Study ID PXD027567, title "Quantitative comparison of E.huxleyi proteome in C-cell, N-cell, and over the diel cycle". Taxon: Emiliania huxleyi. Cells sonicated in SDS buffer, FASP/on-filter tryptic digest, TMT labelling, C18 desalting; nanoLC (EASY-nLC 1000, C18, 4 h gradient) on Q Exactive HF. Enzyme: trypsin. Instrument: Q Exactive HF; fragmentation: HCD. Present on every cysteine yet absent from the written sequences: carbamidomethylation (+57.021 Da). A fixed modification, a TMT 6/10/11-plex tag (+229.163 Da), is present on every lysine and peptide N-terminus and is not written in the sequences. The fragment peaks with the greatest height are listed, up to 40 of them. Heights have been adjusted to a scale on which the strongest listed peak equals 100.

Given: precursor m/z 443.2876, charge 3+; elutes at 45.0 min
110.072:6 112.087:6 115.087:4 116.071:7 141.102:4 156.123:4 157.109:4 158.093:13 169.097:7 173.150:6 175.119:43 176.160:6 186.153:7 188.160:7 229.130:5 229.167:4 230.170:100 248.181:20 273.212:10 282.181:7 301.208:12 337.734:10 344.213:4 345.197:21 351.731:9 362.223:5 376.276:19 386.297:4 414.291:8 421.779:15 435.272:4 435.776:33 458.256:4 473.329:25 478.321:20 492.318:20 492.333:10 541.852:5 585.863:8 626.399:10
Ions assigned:
230.170  tag ion
175.119  y1
435.776  b4^2
345.197  b1
492.318  b5^2
158.093  y1-NH3
626.399  y6
492.333  y7^2
351.731  b2^2
282.181  int(PAL)
112.087  immonium R-NH3
541.852  b6^2
229.130  y2-NH3
157.109  y1-H2O
Peptide call: DKPALVAR (0.99)
Modified residues: only the fixed ones
Chemical formula: C54[13C]8H108N14[15N]2O15
Calculated monoisotopic mass: 1326.8389 Da
Matched intensity: 55%
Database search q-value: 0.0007
Order not shown by the fragments: P3-A4